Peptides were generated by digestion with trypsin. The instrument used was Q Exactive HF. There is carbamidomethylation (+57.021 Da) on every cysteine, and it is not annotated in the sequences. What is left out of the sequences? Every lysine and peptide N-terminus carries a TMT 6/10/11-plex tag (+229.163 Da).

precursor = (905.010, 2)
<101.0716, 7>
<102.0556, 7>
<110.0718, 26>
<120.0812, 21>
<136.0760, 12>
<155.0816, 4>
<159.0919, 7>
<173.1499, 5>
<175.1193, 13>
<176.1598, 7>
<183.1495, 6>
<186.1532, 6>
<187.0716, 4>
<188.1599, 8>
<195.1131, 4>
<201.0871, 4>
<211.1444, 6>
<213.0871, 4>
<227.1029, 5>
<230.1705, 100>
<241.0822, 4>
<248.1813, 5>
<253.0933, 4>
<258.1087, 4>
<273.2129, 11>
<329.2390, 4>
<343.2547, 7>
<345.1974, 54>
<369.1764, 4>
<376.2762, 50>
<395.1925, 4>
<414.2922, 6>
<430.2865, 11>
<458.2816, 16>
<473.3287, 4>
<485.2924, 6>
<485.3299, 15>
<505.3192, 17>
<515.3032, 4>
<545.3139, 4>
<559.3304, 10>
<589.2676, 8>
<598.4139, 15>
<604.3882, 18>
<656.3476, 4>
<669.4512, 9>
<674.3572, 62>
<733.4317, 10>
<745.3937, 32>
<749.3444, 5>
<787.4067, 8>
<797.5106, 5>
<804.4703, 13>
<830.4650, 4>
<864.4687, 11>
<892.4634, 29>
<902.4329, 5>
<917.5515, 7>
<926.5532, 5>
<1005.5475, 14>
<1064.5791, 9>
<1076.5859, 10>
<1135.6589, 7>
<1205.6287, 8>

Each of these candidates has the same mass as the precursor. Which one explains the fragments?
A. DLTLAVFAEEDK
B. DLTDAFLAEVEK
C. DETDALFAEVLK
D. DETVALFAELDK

The answer is B.

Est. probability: 0.99
Ion assignments:
376.2762 → y1+
505.3192 → y2+
604.3882 → y3+
733.4317 → y4+
804.4703 → y5+
917.5515 → y6+
1135.6589 → y8+
345.1974 → b1+
458.2816 → b2+
559.3304 → b3+
674.3572 → b4+
745.3937 → b5+
892.4634 → b6+
1005.5475 → b7+
1076.5859 → b8+
1205.6287 → b9+
656.3476 → b4-H2O+
430.2865 → a2+
864.4687 → a6+
187.0716 → int DA
201.0871 → int AE
102.0556 → immonium E
120.0812 → immonium F
230.1705 → intact tag